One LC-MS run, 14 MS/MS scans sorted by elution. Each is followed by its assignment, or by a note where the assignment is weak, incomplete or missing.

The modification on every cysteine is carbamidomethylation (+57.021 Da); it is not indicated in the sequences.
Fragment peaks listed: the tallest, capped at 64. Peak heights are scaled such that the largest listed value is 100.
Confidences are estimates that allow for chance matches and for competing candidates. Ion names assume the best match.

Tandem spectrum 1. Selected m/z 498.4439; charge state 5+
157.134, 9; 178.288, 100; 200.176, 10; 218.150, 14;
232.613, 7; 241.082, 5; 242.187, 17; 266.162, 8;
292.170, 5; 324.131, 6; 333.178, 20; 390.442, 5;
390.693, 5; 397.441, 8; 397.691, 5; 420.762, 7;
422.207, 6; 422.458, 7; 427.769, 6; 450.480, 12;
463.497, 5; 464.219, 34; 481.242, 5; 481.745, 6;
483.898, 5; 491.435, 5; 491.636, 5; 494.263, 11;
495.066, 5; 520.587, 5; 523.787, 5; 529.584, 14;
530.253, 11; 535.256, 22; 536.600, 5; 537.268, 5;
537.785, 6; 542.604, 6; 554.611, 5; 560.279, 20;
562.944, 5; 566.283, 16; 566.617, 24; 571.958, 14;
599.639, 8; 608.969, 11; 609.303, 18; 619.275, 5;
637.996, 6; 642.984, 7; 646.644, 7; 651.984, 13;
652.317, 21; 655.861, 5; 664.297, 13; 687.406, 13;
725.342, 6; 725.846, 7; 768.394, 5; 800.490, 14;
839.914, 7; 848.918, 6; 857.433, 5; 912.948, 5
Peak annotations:
y2 +AK: 218.150
y3 +D: 333.178
y4 +M: 464.219
y4++: 232.613
y5 +A: 535.256
y6 +E: 664.297
b3 +ADH: 324.131
b9++: 481.242
b10++ +I: 537.785
b15+++: 542.604
b16++ +A: 848.918
b16+++: 566.283
b17++ +Q: 912.948
b17+++: 608.969
b18+++ +E: 651.984
b16-H2O++: 839.914
b16+++ M+1: 566.617
b17+++ M+1: 609.303
b18+++ M+1: 652.317
Top hit: ADHPKPDSLISEHPTAQEAMDAK - 90%
Intensity explained: 37%
Measured neutral mass: 2487.183 Da
Order not fixed by the main ion series: A1-H3, P4-L9, S11-T15, A22-K23

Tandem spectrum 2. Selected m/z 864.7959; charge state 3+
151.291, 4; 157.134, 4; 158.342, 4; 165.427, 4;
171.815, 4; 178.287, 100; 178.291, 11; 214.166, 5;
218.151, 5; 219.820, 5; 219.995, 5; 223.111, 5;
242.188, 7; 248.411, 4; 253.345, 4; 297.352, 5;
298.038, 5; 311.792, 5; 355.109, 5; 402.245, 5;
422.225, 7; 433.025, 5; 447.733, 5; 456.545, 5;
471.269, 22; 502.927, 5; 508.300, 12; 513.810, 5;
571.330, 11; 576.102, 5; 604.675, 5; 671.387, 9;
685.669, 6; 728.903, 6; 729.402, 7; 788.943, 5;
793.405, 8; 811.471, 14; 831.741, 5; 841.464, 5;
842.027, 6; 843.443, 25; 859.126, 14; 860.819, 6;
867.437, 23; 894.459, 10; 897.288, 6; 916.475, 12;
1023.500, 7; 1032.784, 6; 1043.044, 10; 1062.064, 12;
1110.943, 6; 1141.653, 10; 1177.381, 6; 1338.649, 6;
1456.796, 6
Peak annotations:
y4: 471.269
y7 +GQH: 793.405
y8 +T: 894.459
y8++: 447.733
y9 +E: 1023.500
y12 +SDL: 1338.649
y19++: 1043.044
b4: 508.300
b10: 1141.653
b10++: 571.330
b12++ +LS: 671.387
b13 +D: 1456.796
b13++: 728.903
prec-NH3+++: 859.126
b13++ M+1: 729.402
Top hit: TLHRPPPTLQLSDLETGQHPAQR - 90%
Intensity explained: 28%
Measured neutral mass: 2591.366 Da
Order not fixed by the main ion series: T1-R4, P5-Q10, G17-H19, P20-R23

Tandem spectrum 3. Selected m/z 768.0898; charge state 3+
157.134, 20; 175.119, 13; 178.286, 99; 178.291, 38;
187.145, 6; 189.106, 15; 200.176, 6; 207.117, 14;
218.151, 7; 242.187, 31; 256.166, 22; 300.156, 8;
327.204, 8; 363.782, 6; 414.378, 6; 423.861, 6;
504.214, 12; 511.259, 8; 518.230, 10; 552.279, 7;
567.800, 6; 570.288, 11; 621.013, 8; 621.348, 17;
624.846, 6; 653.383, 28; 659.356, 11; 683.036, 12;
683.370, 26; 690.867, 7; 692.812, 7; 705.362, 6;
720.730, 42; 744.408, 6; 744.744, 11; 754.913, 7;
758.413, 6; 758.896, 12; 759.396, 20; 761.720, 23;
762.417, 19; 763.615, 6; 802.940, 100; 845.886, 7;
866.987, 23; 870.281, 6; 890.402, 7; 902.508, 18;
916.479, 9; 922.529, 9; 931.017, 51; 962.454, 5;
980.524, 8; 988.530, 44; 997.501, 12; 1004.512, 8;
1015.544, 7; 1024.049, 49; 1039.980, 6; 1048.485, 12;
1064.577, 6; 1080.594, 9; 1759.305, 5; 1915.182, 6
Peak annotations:
y1 +R: 175.119
y8: 922.529
y11++ +LNR: 653.383
y14++ +PSD: 802.940
y15++ +K: 866.987
y16++ +A: 902.508
y17++ +G: 931.017
y18++ +D: 988.530
y19++ +A: 1024.049
y19+++: 683.036
y20++ +I: 1080.594
y20+++: 720.730
y21+++ +A: 744.408
b3 +AAI: 256.166
b4 +A: 327.204
b7 +DGA: 570.288
b11: 997.501
b14++ +LNR: 690.867
b21++: 1064.577
y19-NH3++: 1015.544
b7-H2O: 552.279
b16-H2O++: 758.896
b16-NH3++: 759.396
prec-NH3+++: 762.417
internal IAD: 300.156
y19+++ M+1: 683.370
y21+++ M+1: 744.744
Top hit: AAIADGAKPSDLNRPGHVFPLR - 90%
Intensity explained: 56%
Measured neutral mass: 2301.248 Da
Order not fixed by the main ion series: P9-D11, L12-R14, P15-L21

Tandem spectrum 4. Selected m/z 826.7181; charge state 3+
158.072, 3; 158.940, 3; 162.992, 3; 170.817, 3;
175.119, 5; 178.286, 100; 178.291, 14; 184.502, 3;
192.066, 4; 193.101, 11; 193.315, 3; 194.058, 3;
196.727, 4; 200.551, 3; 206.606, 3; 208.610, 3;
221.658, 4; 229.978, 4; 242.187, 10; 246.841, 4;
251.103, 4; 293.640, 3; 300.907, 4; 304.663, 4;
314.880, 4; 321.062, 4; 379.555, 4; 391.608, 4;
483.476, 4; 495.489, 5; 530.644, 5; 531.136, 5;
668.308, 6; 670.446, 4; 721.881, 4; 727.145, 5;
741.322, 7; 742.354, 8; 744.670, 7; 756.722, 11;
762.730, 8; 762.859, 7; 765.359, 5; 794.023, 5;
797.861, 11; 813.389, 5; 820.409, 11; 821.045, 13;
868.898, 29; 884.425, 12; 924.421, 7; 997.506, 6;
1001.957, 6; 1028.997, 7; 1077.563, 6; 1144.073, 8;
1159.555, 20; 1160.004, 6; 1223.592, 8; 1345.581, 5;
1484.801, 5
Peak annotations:
y1 +R: 175.119
y7: 813.389
y8 +A: 884.425
y9 +L: 997.506
y13++: 762.859
y19+++: 744.670
b6: 742.354
b12++: 741.322
b13++ +L: 797.861
b15++ +AA: 868.898
b16-H2O++: 924.421
prec-NH3+++: 821.045
Top hit: VFTEHQPDCVMHLAAESHVDR - 90%
Intensity explained: 24%
Measured neutral mass: 2477.132 Da
Order not fixed by the main ion series: V1-F2, T3-Q6, P7-D8, C9-H12, E16-D20

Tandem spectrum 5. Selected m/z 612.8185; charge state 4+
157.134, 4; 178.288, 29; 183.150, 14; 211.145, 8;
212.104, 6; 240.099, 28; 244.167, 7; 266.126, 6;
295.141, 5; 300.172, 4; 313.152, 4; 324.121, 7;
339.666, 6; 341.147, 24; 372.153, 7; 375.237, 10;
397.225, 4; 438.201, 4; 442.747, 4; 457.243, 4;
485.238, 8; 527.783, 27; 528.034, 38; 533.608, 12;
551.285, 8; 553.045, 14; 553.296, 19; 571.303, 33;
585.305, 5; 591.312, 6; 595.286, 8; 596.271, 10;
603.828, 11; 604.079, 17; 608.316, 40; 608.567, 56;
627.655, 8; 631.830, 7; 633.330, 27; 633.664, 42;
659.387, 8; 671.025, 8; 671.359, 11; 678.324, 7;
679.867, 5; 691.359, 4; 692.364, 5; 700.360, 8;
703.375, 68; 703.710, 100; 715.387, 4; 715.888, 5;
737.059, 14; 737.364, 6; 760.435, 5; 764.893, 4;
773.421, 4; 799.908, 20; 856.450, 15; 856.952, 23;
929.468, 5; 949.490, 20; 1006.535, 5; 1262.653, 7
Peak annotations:
y2 +PK: 244.167
y8: 929.468
y11 +PHV: 1262.653
y11++: 631.830
y12++ +H: 700.360
y14++ +AQ: 799.908
y14+++: 533.608
y15++ +L: 856.450
y15+++: 571.303
y16++ +W: 949.490
y16+++: 633.330
y17+++ +L: 671.025
y18+++ +P: 703.375
y18++++: 527.783
y19+++ +T: 737.059
y19++++: 553.045
b2 +[Gln->pyro-Glu]-QQ: 240.099
b3 +T: 341.147
b4 +P: 438.201
b5 +L: 551.285
b6 +W: 737.364
b3-NH3: 324.121
a2: 212.104
a3: 313.152
prec-H2O++++: 608.316
prec-NH3++++: 608.567
internal PL-CO: 183.150
internal PL: 211.145
internal QH: 266.126
internal LW: 300.172
internal PLW: 397.225
y18++++ M+1: 528.034
y19++++ M+1: 553.296
y16+++ M+1: 633.664
y17+++ M+1: 671.359
y18+++ M+1: 703.710
y15++ M+1: 856.952
Top hit: [Gln->pyro-Glu]-QQTPLWLAQHPHVMAFHQAPK - 99%
Intensity explained: 79%
Measured neutral mass: 2447.245 Da
Order not fixed by the main ion series: Q1-Q2, A8-Q9, P11-V13, M14-A19, P20-K21

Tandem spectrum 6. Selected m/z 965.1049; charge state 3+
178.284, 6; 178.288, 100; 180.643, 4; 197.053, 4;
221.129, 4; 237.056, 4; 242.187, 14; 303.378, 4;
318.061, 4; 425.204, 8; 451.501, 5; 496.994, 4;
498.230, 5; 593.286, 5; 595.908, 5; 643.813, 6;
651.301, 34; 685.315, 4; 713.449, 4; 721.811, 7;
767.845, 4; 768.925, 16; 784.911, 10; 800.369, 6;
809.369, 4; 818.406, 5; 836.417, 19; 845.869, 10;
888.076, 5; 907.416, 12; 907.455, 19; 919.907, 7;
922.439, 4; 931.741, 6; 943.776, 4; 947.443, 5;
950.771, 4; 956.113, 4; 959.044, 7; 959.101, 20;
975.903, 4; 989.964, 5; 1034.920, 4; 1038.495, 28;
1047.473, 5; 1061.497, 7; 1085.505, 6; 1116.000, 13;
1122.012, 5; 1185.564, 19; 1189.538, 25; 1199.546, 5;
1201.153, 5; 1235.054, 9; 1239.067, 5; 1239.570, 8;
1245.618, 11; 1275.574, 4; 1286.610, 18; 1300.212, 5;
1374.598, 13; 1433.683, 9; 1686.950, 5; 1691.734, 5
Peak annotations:
y3 +YDK: 425.204
y5 +PE: 651.301
y7 +GK: 836.417
y8 +A: 907.455
y9 +M: 1038.495
y10 +F: 1185.564
y10++: 593.286
y11 +T: 1286.610
y11++: 643.813
y12 +F: 1433.683
y17++: 989.964
y18++ +D: 1047.473
y19++ +H: 1116.000
y20++ +F: 1189.538
y21++ +V: 1239.067
y24+++ +GGA: 888.076
b9: 800.369
b12 +DLG: 1085.505
b13 +N: 1199.546
b22++: 1122.012
b24++ +PE: 1235.054
y7-H2O: 818.406
b7-H2O: 498.230
b15-H2O++: 721.811
b17-H2O++: 845.869
prec-H2O+++: 959.101
y21++ M+1: 1239.570
Top hit: SSGGGAVFHDLGNTCFTFMAGKPEYDK - 99%
Intensity explained: 49%
Measured neutral mass: 2892.293 Da
Order not fixed by the main ion series: S1-G3, G4-A6, L11-G12, T14-C15, G21-K22, P23-E24, Y25-K27

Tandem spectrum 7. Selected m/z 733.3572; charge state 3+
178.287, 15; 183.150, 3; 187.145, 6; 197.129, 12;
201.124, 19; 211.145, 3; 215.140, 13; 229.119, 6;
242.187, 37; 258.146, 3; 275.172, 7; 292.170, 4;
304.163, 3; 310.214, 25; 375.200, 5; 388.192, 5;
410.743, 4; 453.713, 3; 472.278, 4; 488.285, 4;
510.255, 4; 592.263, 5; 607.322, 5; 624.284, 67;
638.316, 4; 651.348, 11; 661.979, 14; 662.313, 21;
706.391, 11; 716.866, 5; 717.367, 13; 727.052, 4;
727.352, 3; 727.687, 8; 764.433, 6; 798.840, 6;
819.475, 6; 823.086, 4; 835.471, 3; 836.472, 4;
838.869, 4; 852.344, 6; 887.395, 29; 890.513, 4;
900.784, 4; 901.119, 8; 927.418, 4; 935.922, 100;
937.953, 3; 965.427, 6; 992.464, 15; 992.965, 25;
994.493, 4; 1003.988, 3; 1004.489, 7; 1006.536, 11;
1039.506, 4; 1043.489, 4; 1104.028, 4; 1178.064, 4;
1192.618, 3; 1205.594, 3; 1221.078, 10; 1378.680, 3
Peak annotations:
y2 +QK: 275.172
y5 +SDD: 592.263
y7 +ME: 852.344
y8 +L: 965.427
y15++: 838.869
y16++ +P: 887.395
y17++ +P: 935.922
y17+++: 624.284
y18++ +L: 992.464
y18+++: 661.979
b2 +LT: 215.140
y2-NH3: 258.146
y17-NH3++: 927.418
b2-H2O: 197.129
b3-H2O: 310.214
a2: 187.145
prec-H2O+++: 727.352
prec-NH3+++: 727.687
y18+++ M+1: 662.313
y18++ M+1: 992.965
Top hit: LTLPPGATVDHMLMESDDQK - 90%
Intensity explained: 57%
Measured neutral mass: 2197.050 Da
Order not fixed by the main ion series: L1-T2, G6-M12, M14-E15, S16-D18, Q19-K20

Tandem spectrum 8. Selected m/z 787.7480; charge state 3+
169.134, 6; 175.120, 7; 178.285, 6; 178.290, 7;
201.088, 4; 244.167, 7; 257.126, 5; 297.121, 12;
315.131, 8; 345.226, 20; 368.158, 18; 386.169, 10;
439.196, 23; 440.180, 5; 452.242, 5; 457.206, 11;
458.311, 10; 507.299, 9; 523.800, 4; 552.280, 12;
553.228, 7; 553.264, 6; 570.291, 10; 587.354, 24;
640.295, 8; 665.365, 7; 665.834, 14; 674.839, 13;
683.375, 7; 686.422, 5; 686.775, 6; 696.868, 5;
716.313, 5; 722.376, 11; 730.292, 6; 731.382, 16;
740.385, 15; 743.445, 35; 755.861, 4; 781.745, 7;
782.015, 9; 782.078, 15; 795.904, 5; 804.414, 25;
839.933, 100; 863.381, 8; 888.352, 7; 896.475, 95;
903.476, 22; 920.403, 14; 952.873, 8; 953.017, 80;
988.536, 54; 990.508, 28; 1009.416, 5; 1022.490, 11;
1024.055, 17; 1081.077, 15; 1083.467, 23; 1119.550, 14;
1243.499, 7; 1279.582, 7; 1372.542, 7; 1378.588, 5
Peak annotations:
y1 +R: 175.120
y9++: 507.299
y12++ +YTD: 696.868
y13++ +S: 740.385
y14++ +Q: 804.414
y15++ +A: 839.933
y16++ +I: 896.475
y17++ +L: 953.017
y18++ +A: 988.536
y19++ +A: 1024.055
y20++ +N: 1081.077
b2 +EA: 201.088
b3 +N: 315.131
b4 +A: 386.169
b5 +A: 457.206
b6 +L: 570.291
b7 +I: 683.375
y13-H2O++: 731.382
y14-NH3++: 795.904
b3-H2O: 297.121
b4-H2O: 368.158
b5-H2O: 439.196
b5-NH3: 440.180
b6-H2O: 552.280
b6-NH3: 553.264
b7-H2O: 665.365
prec-H2O+++: 781.745
prec-NH3+++: 782.078
internal ANA: 257.126
Top hit: EANAALIAQSYTDSLTGLPNRR - 99%
Intensity explained: 61%
Measured neutral mass: 2360.222 Da
Order not fixed by the main ion series: E1-A2, Y11-D13, S14-R21
Apparently also in the isolation window: KVEDEDFGYCESCGVEIGIR [z=3] - y3 345.226, y4 458.311, y5 587.354, y6 686.422, b6 716.313, y7 743.445, b7 863.381, y8 903.476, b8 920.403, y9 990.508, b9 1083.467, y10 1119.550, b10 1243.499, y11 1279.582, b11 1372.542

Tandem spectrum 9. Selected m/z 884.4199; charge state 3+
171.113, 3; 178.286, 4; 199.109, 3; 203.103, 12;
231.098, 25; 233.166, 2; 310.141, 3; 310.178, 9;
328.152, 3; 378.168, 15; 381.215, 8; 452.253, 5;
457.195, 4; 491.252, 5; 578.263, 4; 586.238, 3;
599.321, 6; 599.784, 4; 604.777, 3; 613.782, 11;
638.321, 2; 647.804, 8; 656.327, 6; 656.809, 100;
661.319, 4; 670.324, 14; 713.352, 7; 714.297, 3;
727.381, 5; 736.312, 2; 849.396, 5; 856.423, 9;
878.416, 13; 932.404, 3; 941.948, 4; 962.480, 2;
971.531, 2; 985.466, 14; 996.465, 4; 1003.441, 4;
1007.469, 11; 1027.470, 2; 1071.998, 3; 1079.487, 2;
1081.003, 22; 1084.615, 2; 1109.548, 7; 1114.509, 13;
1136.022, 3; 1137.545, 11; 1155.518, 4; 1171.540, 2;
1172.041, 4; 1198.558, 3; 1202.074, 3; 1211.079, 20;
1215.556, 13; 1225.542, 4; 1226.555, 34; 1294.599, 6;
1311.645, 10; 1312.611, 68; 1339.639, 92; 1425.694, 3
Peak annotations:
y2 +YK: 310.178
y3 +A: 381.215
y4 +A: 452.253
y5 +F: 599.321
y6 +Q: 727.381
y7 +E: 856.423
y8 +E: 985.466
y9 +E: 1114.509
y10 +T: 1215.556
y11 +P: 1312.611
y11++: 656.809
y12 +L: 1425.694
y12++: 713.352
y16++: 941.948
y17++ +M: 1007.469
y18++ +F: 1081.003
y19++ +L: 1137.545
y20++ +F: 1211.079
b2 +TE: 231.098
b3 +F: 378.168
b4 +L: 491.252
b5 +F: 638.321
b9: 1155.518
b9++: 578.263
b10 +A: 1226.555
b10++: 613.782
b11 +L: 1339.639
b11++: 670.324
b19++: 1136.022
b20++ +A: 1171.540
y11-H2O: 1294.599
y11-H2O++: 647.804
y18-H2O++: 1071.998
y20-H2O++: 1202.074
b10-H2O++: 604.777
b11-H2O++: 661.319
a2: 203.103
a10: 1198.558
a11: 1311.645
prec-H2O+++: 878.416
internal PT-CO: 171.113
internal PT: 199.109
internal PTE-H2O: 310.141
internal PTE: 328.152
internal PTEE: 457.195
internal PTEEE: 586.238
internal PTEEEQ: 714.297
b20++ M+1: 1172.041
Top hit: TEFLFMDRDALPTEEEQFAAYK - 99%
Intensity explained: 92%
Measured neutral mass: 2650.238 Da
Order not fixed by the main ion series: T1-E2, D7-D9, Y21-K22

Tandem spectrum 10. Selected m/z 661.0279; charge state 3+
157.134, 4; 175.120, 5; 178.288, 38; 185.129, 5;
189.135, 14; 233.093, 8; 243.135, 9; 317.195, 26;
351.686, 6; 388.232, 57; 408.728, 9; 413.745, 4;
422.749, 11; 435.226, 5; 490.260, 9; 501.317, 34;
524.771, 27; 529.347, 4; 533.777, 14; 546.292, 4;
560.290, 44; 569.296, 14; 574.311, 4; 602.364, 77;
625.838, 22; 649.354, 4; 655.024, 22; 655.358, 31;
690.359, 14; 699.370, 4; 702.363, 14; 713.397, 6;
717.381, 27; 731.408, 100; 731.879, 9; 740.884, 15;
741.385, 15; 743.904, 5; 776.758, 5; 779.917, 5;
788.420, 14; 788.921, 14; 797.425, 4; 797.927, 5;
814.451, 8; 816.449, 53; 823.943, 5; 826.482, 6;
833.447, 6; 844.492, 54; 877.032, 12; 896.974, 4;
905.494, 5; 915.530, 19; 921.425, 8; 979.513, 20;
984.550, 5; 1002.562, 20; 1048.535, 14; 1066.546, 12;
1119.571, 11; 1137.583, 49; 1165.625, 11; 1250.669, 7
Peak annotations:
b10: 1066.546
b10++: 533.777
b11 +A: 1137.583
b11++: 569.296
b12 +I: 1250.669
b12++: 625.838
b10-H2O: 1048.535
b10-H2O++: 524.771
b11-H2O: 1119.571
b11-H2O++: 560.290
prec-H2O+++: 655.024
prec-NH3+++: 655.358
internal AI-CO: 157.134
internal AI: 185.129
Top hit: MIHPGSSLDKAINNTRVK - 40%
Measured neutral mass: 1980.062 Da

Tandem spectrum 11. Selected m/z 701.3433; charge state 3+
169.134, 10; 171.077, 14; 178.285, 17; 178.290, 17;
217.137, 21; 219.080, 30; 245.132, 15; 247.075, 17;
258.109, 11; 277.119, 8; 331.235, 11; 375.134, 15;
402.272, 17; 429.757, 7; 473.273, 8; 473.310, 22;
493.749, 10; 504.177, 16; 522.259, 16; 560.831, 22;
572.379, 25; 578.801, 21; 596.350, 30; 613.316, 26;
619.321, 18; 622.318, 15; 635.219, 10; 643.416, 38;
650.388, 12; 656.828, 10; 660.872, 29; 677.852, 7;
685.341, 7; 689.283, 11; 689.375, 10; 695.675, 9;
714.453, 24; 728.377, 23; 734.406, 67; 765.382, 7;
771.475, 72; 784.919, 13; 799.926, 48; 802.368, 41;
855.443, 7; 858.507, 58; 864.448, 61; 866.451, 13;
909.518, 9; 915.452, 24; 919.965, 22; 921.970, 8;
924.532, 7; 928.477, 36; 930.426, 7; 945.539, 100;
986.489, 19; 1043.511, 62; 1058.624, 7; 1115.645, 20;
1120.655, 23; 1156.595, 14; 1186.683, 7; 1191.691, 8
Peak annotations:
y7: 924.532
y9 +PV: 1120.655
y9++: 560.831
y10 +A: 1191.691
y10++: 596.350
y11++ +E: 660.872
y12++ +F: 734.406
y13++ +M: 799.926
y14++ +E: 864.448
y15++ +Q: 928.477
y15+++: 619.321
b2 +DM: 247.075
b3 +Q: 375.134
b4 +E: 504.177
b5 +M: 635.219
y14-H2O++: 855.443
y15-NH3++: 919.965
a2: 219.080
Top hit: DMQEMFEAPVHLELWVK - 99%
Intensity explained: 34%
Measured neutral mass: 2101.008 Da
Order not fixed by the main ion series: D1-M2, P9-V10, H11-K17
Apparently also in the isolation window: LMEEEGILAGISSGAAVAAALK [z=3] - b2 245.132, y3 331.235, y4 402.272, y5 473.310, y6 572.379, y7 643.416, b6 689.283, y8 714.453, y9 771.475, b7 802.368, y10 858.507, b8 915.452, y11 945.539, b9 986.489, b10 1043.511, y12 1058.624, y13 1115.645, b11 1156.595, y14 1186.683

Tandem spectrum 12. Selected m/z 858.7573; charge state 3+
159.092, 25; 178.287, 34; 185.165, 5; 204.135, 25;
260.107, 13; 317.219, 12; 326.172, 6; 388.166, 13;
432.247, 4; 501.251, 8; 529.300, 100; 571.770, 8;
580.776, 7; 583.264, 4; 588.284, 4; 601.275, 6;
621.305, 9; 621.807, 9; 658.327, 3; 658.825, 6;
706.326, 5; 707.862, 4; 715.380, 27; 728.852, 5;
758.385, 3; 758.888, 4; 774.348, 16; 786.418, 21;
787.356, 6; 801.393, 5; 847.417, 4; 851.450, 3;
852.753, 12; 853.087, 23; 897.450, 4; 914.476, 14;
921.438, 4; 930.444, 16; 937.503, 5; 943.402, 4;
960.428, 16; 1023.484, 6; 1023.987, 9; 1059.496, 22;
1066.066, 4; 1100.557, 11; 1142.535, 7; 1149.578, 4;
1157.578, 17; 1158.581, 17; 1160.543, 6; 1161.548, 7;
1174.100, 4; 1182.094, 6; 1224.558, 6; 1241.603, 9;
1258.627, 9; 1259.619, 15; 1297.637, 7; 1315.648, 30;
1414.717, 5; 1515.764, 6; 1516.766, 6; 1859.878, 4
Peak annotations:
y2 +GK: 204.135
y3 +L: 317.219
y4 +D: 432.247
y5 +P: 529.300
y6 +W: 715.380
y7 +A: 786.418
y8 +Q: 914.476
y9 +W: 1100.557
y10 +G: 1157.578
y11 +T: 1258.627
y12 +G: 1315.648
y12++: 658.327
y13 +V: 1414.717
y13++: 707.862
y14 +T: 1515.764
y14++: 758.385
b2 +MQ: 260.107
b3 +Q: 388.166
b4 +L: 501.251
b5 +S: 588.284
b7 +GE: 774.348
b8 +W: 960.428
b9 +V: 1059.496
b10 +T: 1160.543
b11 +V: 1259.619
b17: 1859.878
y8-NH3: 897.450
y11-NH3++: 621.305
y12-H2O: 1297.637
b8-NH3: 943.402
b10-H2O: 1142.535
b11-H2O: 1241.603
prec-H2O+++: 852.753
prec-NH3+++: 853.087
internal PDL: 326.172
Imm-W: 159.092
y11-NH3++ M+1: 621.807
y14++ M+1: 758.888
y10 M+1: 1158.581
b10 M+1: 1161.548
y14 M+1: 1516.766
Top hit: MQQLSGEWVTVGTGWQAWPDLGK - 99%
Intensity explained: 78%
Measured neutral mass: 2573.250 Da
Order not fixed by the main ion series: M1-Q2, G6-E7, G22-K23

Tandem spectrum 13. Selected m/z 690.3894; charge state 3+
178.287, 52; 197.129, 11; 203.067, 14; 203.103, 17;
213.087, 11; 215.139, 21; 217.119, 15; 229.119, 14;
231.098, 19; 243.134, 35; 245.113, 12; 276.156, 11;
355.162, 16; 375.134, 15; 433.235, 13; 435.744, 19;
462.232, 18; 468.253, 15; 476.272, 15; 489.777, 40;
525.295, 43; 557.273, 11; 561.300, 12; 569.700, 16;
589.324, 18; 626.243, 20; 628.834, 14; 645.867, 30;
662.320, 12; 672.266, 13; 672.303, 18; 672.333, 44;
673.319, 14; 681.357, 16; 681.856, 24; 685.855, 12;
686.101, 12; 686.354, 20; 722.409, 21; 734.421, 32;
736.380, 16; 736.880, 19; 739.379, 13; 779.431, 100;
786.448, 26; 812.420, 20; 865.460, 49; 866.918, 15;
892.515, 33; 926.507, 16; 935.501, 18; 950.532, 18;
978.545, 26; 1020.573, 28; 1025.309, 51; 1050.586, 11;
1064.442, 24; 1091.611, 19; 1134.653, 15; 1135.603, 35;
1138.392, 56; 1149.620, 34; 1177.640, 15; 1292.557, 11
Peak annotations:
y2 +EK: 276.156
y4 +TV: 476.272
y6 +FV: 722.409
y7 +G: 779.431
y8 +L: 892.515
y9 +Q: 1020.573
y10 +A: 1091.611
b6: 734.421
b7 +M: 865.460
b7++: 433.235
b8 +L: 978.545
b8++: 489.777
b9++ +A: 525.295
b10 +Q: 1177.640
b10++: 589.324
b11++ +L: 645.867
Top hit: HQILLEMLAQLGFVTVEK - 99%
Intensity explained: 34%
Measured neutral mass: 2068.146 Da
Order not fixed by the main ion series: H1-E6, F13-V14, T15-V16, E17-K18

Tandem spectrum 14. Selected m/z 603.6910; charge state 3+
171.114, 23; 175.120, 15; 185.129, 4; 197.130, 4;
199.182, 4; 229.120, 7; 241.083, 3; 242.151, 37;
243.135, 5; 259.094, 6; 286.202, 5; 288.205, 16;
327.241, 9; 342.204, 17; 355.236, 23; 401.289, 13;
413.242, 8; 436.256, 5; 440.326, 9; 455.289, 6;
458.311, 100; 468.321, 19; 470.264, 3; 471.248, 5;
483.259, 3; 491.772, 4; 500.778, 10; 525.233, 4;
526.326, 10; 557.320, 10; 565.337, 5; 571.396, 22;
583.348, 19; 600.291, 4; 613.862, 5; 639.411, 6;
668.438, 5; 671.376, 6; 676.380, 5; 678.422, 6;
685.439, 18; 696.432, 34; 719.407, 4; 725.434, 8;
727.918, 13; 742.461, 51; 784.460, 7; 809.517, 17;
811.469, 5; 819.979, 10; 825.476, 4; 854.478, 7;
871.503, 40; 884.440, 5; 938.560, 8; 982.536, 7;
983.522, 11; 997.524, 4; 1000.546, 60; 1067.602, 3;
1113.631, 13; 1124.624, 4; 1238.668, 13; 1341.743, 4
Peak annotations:
y1 +R: 175.120
y2 +I: 288.205
y3 +L: 401.289
y4 +G: 458.311
y5 +L: 571.396
y5++: 286.202
y6 +N: 685.439
y7 +G: 742.461
y8 +E: 871.503
y8++: 436.256
y9 +E: 1000.546
y9++: 500.778
y10 +I: 1113.631
y10++: 557.320
y11++ +L: 613.862
y12 +D: 1341.743
y12++: 671.376
y13++ +L: 727.918
y14++ +L: 784.460
y15++ +A: 819.979
b2 +GL: 171.114
b3 +A: 242.151
b4 +L: 355.236
b5 +L: 468.321
b6 +D: 583.348
b7 +L: 696.432
b8 +I: 809.517
b9 +E: 938.560
b10 +E: 1067.602
b11 +G: 1124.624
b12 +N: 1238.668
y7-NH3: 725.434
y8-NH3: 854.478
y9-H2O: 982.536
y9-NH3: 983.522
y9-H2O++: 491.772
y13-NH3++: 719.407
y15-NH3++: 811.469
b6-H2O: 565.337
b7-H2O: 678.422
a4: 327.241
a5: 440.326
a7: 668.438
internal LA: 185.129
internal LD: 229.120
internal EE-H2O: 241.083
internal IE: 243.135
internal EE: 259.094
internal LLD: 342.204
internal ALLD: 413.242
internal LLDL: 455.289
internal DLIE: 471.248
Top hit: GLALLDLIEEGNLGLIR - 99%
Intensity explained: 93%
Measured neutral mass: 1808.051 Da
Order not fixed by the main ion series: G1-L2

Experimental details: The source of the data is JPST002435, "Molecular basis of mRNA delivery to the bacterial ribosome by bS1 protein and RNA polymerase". This one is from Escherichia coli. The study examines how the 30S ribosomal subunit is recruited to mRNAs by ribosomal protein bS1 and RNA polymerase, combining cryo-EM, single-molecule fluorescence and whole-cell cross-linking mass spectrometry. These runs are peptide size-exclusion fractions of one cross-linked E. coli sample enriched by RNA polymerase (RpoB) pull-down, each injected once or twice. Whole-cell cross-linking of E. coli, RpoB pull-down, digestion, peptide size-exclusion chromatography fractionation; LC-MS/MS on Orbitrap Fusion Lumos. The sample: fraction: peptide SEC fraction 8. Protein cleavage by trypsin. Spectra were acquired by HCD fragmentation; the instrument was Orbitrap Fusion Lumos.